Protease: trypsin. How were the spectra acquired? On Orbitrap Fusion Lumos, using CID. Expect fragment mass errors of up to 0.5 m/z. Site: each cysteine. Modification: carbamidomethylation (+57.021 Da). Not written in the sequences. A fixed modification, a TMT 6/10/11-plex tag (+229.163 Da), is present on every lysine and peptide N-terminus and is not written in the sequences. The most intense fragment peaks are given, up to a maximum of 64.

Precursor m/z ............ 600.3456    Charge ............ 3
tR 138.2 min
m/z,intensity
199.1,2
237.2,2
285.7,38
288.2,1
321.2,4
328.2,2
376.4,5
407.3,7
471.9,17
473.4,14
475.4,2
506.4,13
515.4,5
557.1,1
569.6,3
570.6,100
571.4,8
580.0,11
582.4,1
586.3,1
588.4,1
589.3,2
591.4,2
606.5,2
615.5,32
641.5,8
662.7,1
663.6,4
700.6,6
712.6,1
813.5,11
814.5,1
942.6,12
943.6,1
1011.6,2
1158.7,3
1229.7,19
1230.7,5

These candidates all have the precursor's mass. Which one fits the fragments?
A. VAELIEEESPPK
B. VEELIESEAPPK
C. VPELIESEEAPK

VEELIESEAPPK, option B.

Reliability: 99%
Annotated peaks:
* 285.7 = y3^2+
* 321.2 = y4^2+
* 376.4 = y1
* 407.3 = b5^2+
* 471.9 = b6^2+
* 473.4 = y2
* 506.4 = b7-H2O^2+
* 515.4 = b7^2+
* 570.6 = y3
* 571.4 = y3 iso1
* 580.0 = b8^2+
* 606.5 = b9-H2O^2+
* 615.5 = b9^2+
* 641.5 = y4
* 700.6 = b4
* 813.5 = b5
* 814.5 = b5 iso1
* 942.6 = b6
* 943.6 = b6 iso1
* 1011.6 = b7-H2O
* 1158.7 = b8
* 1229.7 = b9
* 1230.7 = b9 iso1